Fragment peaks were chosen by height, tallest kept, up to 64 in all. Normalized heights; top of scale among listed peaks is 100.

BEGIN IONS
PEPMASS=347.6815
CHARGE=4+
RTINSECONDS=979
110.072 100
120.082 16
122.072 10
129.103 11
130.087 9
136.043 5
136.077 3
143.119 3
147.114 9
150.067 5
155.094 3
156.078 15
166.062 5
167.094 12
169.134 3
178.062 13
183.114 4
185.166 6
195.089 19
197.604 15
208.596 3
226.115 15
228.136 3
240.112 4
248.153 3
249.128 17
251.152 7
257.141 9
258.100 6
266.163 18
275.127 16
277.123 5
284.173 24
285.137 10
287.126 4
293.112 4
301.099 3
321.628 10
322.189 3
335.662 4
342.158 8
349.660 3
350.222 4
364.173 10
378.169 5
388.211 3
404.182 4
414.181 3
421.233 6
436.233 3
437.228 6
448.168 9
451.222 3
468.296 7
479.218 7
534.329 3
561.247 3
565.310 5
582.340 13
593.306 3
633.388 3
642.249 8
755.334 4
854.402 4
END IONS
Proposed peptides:
- GHFHM(+31.99)IVIHHK - 90%
PTMs: dioxidation on M5; Molecular formula: C63H94N20O14S; Calculated monoisotopic mass: 1386.6979 Da; Precursor error: -0.7 ppm; Protein match: Semenogelin-2 (SEMG2, Q02383); Residues: 121-131; Taxon: Homo sapiens; Precursor neutral mass: 1386.697 Da; Order not shown by the fragments: G1-H2
What each peak is:
immonium H 110.072
immonium F 120.082
y1-H2O+ 129.103
y1-NH3+ 130.087
y1+ 147.114
a2+ 167.094
b2+ 195.089
b4++ 240.112
int M(+31.99)I-CO 249.128
int IH 251.152
int HF-CO 257.141
y2-H2O+ 266.163
int HH 275.127
int M(+31.99)I 277.123
y2+ 284.173
int HF 285.137
int HM(+31.99) 301.099
b5++ 321.628
b3+ 342.158
int VIH 350.222
b6++ 378.169
int IHH 388.211
int HM(+31.99)I 414.181
y3+ 421.233
int FHM(+31.99) 448.168
a4+ 451.222
b4+ 479.218
y5+ 633.388
b5+ 642.249
b6+ 755.334
b7+ 854.402

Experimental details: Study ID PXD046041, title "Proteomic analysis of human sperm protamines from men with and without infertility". Origin (species): Homo sapiens. Recorded for this sample: material: sperm; extract: acid-extracted protamines, gel bands of protamine 1 and 2. Peptides were generated by digestion with trypsin. MS used: Orbitrap Fusion Lumos.